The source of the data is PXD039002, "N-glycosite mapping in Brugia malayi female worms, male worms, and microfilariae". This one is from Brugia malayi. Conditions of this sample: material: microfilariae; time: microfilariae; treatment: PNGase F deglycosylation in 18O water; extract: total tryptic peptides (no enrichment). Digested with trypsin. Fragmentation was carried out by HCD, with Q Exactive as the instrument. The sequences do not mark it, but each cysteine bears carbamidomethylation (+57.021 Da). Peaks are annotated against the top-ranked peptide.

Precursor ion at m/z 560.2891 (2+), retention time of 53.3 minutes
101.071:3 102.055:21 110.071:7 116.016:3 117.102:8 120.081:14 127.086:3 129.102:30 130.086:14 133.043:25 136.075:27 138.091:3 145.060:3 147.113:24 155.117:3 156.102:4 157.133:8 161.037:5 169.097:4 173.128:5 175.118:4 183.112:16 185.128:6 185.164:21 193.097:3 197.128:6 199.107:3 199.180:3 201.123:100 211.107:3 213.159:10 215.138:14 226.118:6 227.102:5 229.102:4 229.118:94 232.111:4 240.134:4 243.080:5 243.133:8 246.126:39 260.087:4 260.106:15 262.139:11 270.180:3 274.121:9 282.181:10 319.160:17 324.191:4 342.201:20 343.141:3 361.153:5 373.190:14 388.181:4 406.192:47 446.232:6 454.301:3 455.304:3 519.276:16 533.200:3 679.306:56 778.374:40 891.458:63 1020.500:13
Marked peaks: 147.11 [y1]; 262.14 [y2]; 319.16 [y3]; 406.19 [y4]; 519.28 [y5]; 679.31 [y6]; 778.37 [y7]; 891.46 [y8]; 446.23 [y8^2]; 1020.50 [y9]; 229.12 [b2]; 342.20 [b3]; 129.10 [y1-H2O]; 130.09 [y1-NH3]; 388.18 [y4-H2O]; 211.11 [b2-H2O]; 324.19 [b3-H2O]; 201.12 [a2]; 145.06 [internal SG]; 185.16 [internal LV-CO]; 213.16 [internal LV]; 215.14 [internal EL-CO]; 232.11 [internal VC-CO]; 243.13 [internal EL]; 246.13 [internal CI-CO]; 260.09 [internal SGD]; 260.11 [internal VC]; 274.12 [internal CI]; 343.14 [internal CIS-H2O]; 361.15 [internal CIS]; 373.19 [internal LVC]; 102.06 [immonium E]; 133.04 [immonium C(cam)]
Ranking:
* VELVCISGDK (prob. 99%)
Formula: C47H82N12O17S | Theoretical neutral mass: 1118.5642 Da | Error: -0.5 ppm | Share of listed intensity explained: 80% | Bonds covered: 9 of 9 | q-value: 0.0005 | Neutral mass: 1118.564 Da